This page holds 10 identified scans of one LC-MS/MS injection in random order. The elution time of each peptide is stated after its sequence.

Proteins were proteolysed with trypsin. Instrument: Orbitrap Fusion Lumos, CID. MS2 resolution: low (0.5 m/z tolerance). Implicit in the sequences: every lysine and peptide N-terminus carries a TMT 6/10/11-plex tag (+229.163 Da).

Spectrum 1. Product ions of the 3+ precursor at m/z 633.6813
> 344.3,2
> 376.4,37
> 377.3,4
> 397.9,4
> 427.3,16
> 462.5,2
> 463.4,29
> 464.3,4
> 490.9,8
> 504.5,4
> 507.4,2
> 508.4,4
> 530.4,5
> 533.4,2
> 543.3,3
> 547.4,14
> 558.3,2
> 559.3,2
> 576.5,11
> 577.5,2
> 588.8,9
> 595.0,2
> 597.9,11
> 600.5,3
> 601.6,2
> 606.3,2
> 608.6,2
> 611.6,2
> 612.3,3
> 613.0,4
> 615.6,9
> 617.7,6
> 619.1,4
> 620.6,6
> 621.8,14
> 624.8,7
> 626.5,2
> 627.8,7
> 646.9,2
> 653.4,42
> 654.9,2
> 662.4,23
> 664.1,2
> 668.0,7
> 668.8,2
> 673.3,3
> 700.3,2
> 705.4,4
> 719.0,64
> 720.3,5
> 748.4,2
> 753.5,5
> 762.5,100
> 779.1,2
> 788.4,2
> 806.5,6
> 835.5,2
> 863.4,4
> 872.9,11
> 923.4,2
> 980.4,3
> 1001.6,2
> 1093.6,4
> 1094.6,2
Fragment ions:
y1 +K	376.4
y2 +S	463.4
y3 +L	576.5
y4 +E	705.4
y5 +T	806.5
b6	923.4
b7++ +G	490.9
b8 +I	1093.6
b8++	547.4
b9++ +T	597.9
b10++ +E	662.4
b11++ +L	719.0
b9-H2O++	588.8
y2 isotope	464.3
y3 isotope	577.5
b8 isotope	1094.6
First choice: M[+15.9949]AFAEQGITELSK (confident, 99%)
tR = 142.2 min

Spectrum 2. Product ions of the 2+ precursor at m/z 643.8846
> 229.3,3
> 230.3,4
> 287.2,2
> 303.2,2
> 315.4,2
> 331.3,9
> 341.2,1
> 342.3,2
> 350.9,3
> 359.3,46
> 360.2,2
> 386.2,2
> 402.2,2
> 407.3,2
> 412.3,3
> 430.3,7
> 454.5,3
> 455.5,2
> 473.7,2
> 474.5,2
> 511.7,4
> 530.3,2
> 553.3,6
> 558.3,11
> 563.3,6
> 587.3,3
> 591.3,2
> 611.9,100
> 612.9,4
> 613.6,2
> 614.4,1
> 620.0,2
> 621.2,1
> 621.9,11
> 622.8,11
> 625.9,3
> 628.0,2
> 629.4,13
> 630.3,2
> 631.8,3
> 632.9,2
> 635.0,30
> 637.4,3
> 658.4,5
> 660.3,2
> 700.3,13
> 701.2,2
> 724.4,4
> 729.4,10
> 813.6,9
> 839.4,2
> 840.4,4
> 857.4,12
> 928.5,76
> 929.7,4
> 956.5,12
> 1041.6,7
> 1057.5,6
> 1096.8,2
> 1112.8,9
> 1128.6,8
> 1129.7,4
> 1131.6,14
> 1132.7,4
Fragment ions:
y3 +IAR	359.3
y5 +LD	587.3
y6 +A	658.4
y7 +A	729.4
y8 +Q	857.4
y9 +V	956.5
b1 +T	331.3
b2 +V	430.3
b3 +Q	558.3
b4 +A	629.4
b5 +A	700.3
b6 +L	813.6
b7 +D	928.5
b8 +I	1041.6
b9 +A	1112.8
b2-H2O	412.3
a1	303.2
a2	402.2
a3	530.3
precursor-H2O++	635.0
y3 isotope	360.2
b4 isotope	630.3
b5 isotope	701.2
b7 isotope	929.7
First choice: TVQAALDIAR (confident, 99%)
tR = 115.8 min

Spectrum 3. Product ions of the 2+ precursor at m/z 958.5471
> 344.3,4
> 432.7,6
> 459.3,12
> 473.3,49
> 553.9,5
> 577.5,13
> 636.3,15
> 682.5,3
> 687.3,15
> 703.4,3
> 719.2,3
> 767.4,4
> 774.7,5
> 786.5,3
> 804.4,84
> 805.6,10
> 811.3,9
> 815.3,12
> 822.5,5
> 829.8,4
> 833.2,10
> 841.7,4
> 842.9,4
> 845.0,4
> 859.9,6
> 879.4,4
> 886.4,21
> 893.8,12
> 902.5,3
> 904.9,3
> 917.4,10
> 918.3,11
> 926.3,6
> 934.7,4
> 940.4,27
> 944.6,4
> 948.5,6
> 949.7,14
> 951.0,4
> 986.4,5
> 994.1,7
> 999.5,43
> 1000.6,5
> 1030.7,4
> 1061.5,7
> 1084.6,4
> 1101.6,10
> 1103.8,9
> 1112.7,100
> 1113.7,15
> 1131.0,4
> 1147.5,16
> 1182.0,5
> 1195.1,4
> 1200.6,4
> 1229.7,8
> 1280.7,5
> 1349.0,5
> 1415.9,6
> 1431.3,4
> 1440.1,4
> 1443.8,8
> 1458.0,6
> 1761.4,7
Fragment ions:
y2 +PK	473.3
y3 +Y	636.3
y5 +PA	804.4
y6 +L	917.4
y7 +L	1030.7
y8 +A	1101.6
y9 +Q	1229.7
y11 +VE	1458.0
b2 +GG	344.3
b3 +D	459.3
b5 +VE	687.3
b6 +Q	815.3
b7 +A	886.4
b8 +L	999.5
b9 +L	1112.7
b11 +PA	1280.7
b12 +Y	1443.8
y5-H2O	786.5
precursor-H2O++	949.7
y5 isotope	805.6
b8 isotope	1000.6
b9 isotope	1113.7
First choice: GGDVEQALLPAYPK (confident, 99%)
tR = 159.0 min

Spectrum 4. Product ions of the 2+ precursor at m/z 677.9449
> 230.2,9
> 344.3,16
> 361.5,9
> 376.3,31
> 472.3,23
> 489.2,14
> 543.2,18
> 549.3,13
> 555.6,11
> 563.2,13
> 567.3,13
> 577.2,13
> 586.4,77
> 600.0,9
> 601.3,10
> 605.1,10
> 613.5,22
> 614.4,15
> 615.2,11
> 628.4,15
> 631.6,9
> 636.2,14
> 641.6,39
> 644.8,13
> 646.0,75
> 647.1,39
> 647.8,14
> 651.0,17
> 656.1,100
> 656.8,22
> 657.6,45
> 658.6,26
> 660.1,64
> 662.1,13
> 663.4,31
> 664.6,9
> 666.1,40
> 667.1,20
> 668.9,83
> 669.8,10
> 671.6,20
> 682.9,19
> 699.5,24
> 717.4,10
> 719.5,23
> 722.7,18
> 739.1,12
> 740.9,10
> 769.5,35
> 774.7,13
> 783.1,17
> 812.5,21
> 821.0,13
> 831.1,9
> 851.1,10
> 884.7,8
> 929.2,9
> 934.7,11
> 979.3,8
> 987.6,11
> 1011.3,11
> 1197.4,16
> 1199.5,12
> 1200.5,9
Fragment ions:
y1 +K	376.3
y2 +L	489.2
y3 +P	586.4
y4 +L	699.5
y5 +I	812.5
b1 +N	344.3
b2 +Q	472.3
b3 +A	543.2
b5 +IL	769.5
a4	628.4
precursor-H2O++	668.9
First choice: NQAILPLK (confident, 99%)
tR = 137.2 min

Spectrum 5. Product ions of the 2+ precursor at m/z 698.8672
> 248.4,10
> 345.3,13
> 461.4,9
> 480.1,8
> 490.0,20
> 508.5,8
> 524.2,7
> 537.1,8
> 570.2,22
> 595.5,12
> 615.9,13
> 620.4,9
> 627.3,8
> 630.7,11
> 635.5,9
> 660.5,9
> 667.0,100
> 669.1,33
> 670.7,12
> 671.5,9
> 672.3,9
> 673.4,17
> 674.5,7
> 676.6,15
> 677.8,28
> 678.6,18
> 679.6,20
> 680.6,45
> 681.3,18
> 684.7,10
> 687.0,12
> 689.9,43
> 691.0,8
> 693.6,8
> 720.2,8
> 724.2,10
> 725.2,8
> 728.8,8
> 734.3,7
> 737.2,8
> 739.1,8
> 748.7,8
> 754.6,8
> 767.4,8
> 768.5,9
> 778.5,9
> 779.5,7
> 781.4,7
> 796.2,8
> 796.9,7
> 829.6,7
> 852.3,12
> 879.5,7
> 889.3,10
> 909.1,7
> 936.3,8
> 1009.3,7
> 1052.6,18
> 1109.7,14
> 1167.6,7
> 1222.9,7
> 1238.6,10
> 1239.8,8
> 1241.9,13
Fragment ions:
y7	673.4
y9 +SE	889.3
y10 +Y	1052.6
b1 +D	345.3
b2 +Y	508.5
b3 +S	595.5
b4 +E	724.2
b5 +G	781.4
b6 +A	852.3
b9 +SGL	1109.7
b10 +L	1222.9
a2	480.1
precursor-H2O++	689.9
y7 isotope	674.5
First choice: DYSEGASGLLR (confident, 99%)
tR = 91.6 min

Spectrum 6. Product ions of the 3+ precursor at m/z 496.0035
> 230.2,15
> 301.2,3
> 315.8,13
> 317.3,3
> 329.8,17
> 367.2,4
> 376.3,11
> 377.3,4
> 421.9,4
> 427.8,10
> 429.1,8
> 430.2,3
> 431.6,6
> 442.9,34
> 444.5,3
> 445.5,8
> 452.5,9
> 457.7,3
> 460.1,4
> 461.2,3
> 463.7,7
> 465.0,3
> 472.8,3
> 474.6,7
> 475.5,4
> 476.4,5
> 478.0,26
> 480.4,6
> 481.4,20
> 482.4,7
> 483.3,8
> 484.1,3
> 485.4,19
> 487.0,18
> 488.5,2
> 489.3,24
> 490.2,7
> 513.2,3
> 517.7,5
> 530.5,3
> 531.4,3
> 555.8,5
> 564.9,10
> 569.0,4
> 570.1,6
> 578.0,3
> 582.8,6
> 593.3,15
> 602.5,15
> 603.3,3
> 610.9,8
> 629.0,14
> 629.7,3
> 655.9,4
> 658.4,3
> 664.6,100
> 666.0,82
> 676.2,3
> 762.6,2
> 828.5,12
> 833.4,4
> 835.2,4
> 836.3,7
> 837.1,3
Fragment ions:
y1 +K	376.3
y2 +I	489.3
y3 +I	602.5
y5 +PE	828.5
y6++ +K	593.3
b1 +A	301.2
b2 +K	658.4
b2++	329.8
b4++ +PE	442.9
y1 isotope	377.3
y2 isotope	490.2
First choice: AKPEIIK (probable, 90%)
tR = 100.3 min

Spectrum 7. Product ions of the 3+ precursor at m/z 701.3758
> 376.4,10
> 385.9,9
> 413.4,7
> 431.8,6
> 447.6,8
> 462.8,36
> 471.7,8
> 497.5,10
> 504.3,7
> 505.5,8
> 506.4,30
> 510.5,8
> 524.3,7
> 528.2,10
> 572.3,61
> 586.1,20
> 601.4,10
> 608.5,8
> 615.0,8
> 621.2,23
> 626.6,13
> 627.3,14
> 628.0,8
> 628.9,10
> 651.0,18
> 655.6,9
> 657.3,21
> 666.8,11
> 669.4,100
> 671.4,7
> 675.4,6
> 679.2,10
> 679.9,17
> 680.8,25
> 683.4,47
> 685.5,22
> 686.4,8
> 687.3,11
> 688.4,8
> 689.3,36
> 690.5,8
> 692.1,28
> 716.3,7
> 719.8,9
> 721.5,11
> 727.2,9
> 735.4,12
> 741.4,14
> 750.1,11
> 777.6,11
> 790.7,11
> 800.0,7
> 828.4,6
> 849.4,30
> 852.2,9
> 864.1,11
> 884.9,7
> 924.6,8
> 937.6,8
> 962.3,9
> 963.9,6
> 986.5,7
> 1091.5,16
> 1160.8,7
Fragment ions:
y1 +K	376.4
y2 +Q	504.3
y4++ +HE	385.9
y6 +PG	924.6
y6++	462.8
y9++ +IES	627.3
y11++ +LD	741.4
b3 +LYD	621.2
b5 +LD	849.4
b6 +I	962.3
b7 +E	1091.5
b10++ +SPG	666.8
b11++ +H	735.4
b12++ +E	800.0
b13++ +Q	864.1
b4-H2O	716.3
y7++ or b2	506.4
First choice: LYDLDIESPGHEQK (confident, 99%)
tR = 138.8 min

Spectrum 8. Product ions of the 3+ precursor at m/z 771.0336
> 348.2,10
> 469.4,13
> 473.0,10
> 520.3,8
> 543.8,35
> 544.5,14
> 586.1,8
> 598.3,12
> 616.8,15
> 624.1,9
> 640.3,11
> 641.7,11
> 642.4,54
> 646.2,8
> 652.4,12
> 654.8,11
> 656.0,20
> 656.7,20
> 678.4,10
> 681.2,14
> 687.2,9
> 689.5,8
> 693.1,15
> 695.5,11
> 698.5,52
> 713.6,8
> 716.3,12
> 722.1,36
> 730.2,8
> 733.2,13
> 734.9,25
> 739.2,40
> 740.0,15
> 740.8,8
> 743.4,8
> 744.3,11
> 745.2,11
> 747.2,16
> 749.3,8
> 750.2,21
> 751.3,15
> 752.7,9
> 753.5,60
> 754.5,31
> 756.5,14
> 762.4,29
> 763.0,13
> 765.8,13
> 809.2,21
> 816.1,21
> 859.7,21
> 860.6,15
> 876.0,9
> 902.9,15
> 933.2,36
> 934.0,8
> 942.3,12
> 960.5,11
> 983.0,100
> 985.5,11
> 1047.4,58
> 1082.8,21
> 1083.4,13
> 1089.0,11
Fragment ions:
y3 +EAE	348.2
y6 +SFV	681.2
b8++	543.8
b13++	816.1
b14++ +S	859.7
b15++ +F	933.2
b16++ +V	983.0
b17++ +E	1047.4
b18++ +A	1082.8
b10-H2O++ or b4-NH3	642.4
First choice: EGRSQDLASQAEESFVEAE (confident, 99%)
tR = 125.6 min

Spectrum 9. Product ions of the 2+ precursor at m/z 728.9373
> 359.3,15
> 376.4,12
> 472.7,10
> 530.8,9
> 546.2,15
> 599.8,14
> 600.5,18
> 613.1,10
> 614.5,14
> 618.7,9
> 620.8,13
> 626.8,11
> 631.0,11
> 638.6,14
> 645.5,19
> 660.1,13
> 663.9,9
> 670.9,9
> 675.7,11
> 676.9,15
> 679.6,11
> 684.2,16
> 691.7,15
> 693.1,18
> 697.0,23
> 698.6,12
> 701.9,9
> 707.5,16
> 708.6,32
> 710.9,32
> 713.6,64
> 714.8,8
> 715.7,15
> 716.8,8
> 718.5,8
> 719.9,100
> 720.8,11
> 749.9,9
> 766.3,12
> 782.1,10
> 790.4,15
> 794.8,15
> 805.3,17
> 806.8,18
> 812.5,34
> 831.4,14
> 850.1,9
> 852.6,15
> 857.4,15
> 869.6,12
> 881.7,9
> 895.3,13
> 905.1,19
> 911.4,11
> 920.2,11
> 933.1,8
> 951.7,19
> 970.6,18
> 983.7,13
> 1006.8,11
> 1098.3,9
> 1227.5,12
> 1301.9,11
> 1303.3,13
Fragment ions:
y5	546.2
y6 +V	645.5
y8 +LV	857.4
y9 +L	970.6
b1 +E	359.3
b3 +QL	600.5
b4 +L	713.6
b5 +V	812.5
precursor-H2O++	719.9
First choice: EQLLVVNLSGR (confident, 98%)
tR = 155.1 min

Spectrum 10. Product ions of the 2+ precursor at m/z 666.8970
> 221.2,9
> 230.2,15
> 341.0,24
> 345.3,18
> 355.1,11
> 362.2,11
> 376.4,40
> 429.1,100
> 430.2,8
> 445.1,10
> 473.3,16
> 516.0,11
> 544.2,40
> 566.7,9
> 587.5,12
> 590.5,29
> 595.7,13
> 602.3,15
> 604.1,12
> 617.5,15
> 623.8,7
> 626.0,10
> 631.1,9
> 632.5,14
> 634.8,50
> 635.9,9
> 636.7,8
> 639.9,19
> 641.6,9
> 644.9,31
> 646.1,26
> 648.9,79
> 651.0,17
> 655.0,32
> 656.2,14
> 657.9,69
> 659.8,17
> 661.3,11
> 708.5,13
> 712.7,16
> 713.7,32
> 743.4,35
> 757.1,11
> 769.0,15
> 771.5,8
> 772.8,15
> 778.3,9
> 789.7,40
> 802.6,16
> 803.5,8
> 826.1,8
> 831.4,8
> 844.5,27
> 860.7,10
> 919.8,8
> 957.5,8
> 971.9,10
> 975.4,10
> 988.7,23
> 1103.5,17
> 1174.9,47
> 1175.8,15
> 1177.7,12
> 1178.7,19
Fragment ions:
y1 +K	376.4
y3 +TL	590.5
y4 +A	661.3
y5 +Q	789.7
y6 +A	860.7
y7 +Q	988.7
b1 +D	345.3
b2 +Q	473.3
b3 +A	544.2
b5 +QA	743.4
b6 +T	844.5
b7 +L	957.5
y5-H2O	771.5
precursor-H2O++	657.9
First choice: DQAQATLK (confident, 99%)
tR = 57.6 min